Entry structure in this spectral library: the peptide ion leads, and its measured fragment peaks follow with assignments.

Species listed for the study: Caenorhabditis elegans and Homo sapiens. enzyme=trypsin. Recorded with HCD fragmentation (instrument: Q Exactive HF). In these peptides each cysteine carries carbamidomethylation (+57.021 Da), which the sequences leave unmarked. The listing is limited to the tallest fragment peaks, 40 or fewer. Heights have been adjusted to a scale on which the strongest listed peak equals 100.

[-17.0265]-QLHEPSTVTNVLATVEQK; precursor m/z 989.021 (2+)
147.113 = 9 y1
175.119 = 5
201.123 = 5 TV internal
229.118 = 4 VE internal
239.115 = 5 HE-CO internal
249.098 = 7 HE-H2O internal
257.161 = 8 y2-H2O
258.143 = 11 y2-NH3
267.108 = 10 HE internal
275.172 = 11 y2
334.187 = 22 a3
361.220 = 4
362.182 = 100 b3
369.176 = 4
386.203 = 13 y3-H2O
404.214 = 9 y3
463.230 = 25 a4
491.225 = 73 b4
503.285 = 7 y4
575.317 = 5
588.276 = 4 b5
595.294 = 7 b11^2
600.302 = 4 PSTVTN internal
604.332 = 12 y5
674.382 = 5
675.377 = 13 y6
699.369 = 8
758.347 = 5 b7-H2O
788.454 = 13 y7
857.411 = 6 b8-H2O
875.424 = 5 b8
883.497 = 4
1090.515 = 8 b10
1102.610 = 8 y10
1189.587 = 13 b11
1302.685 = 6 b12
1373.699 = 4 b13
1456.741 = 4 b14-H2O
1468.807 = 4 y14-H2O
1486.815 = 33 y14
How sure: 99%

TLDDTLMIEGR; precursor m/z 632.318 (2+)
101.071 = 8
102.055 = 4 immonium E
110.072 = 5
115.087 = 3
120.081 = 6
129.102 = 5
130.087 = 3
136.076 = 6
143.118 = 5
147.113 = 6
173.129 = 4
175.119 = 8 y1
187.144 = 100 a2
197.129 = 3 b2-H2O
199.180 = 3
201.123 = 5 LD-CO internal
215.139 = 18 b2
226.119 = 4
229.118 = 3 LD internal
232.141 = 14 y2
247.111 = 13
275.106 = 13
330.167 = 5 b3
332.108 = 4 DDT internal
344.152 = 3
361.182 = 7 y3
427.180 = 3 b4-H2O
445.193 = 4 b4
474.267 = 9 y4
528.229 = 3 b5-H2O
575.313 = 3
605.309 = 18 y5
619.303 = 3
718.391 = 11 y6
775.402 = 4
819.440 = 13 y7
924.505 = 3
934.470 = 12 y8
1031.482 = 3 y9-H2O
1049.494 = 36 y9
How sure: 99%

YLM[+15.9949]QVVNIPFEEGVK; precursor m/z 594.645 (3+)
129.102 = 24 y1-H2O
130.086 = 14 y1-NH3
136.076 = 26 immonium Y
147.113 = 29 y1
158.101 = 22
171.149 = 61
183.113 = 13
183.149 = 29
199.144 = 21
200.139 = 26
203.121 = 54
211.144 = 20
214.119 = 15
217.134 = 30
231.117 = 14
244.166 = 23
245.129 = 22
276.101 = 29
303.202 = 18 y3
312.164 = 13
345.225 = 23
374.169 = 23 PFE internal
375.170 = 24 M[+15.9949]QV internal
403.208 = 41 y7^2
424.190 = 16 b3
432.246 = 22 y4
536.267 = 16
552.249 = 24 b4
561.291 = 22 y5
631.307 = 15
641.321 = 14
641.828 = 26
651.317 = 33 b5
659.300 = 14 PFEEGV internal
708.355 = 29 y6
805.410 = 100 y7
987.496 = 28
1071.508 = 16
1281.643 = 20
1282.652 = 20
How sure: 99%

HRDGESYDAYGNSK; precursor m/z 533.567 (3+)
110.072 = 15 immonium H
128.107 = 3
129.102 = 11 y1-H2O
130.087 = 6 y1-NH3
136.076 = 47 immonium Y
147.113 = 8 y1
159.076 = 4
184.170 = 10
202.107 = 11
223.108 = 4
233.611 = 3 b4^2
234.146 = 9 y2
266.125 = 3
284.136 = 7
298.133 = 10 b5^2
324.216 = 4
327.651 = 4
332.644 = 8 b6-H2O^2
341.649 = 14 b6^2
385.270 = 100
400.179 = 5
401.301 = 30
405.209 = 13 y4
409.184 = 12
415.281 = 35
423.179 = 3 b7^2
441.331 = 8
480.694 = 25 b8^2
516.210 = 6 b9^2
567.263 = 3 a5
568.271 = 11 y5
595.258 = 8 b5
639.310 = 10 y6
664.280 = 11 b6-H2O
682.288 = 7 b6
736.358 = 3
754.337 = 10 y7
817.359 = 4
960.379 = 6 b8
1031.414 = 3 b9
How sure: 99%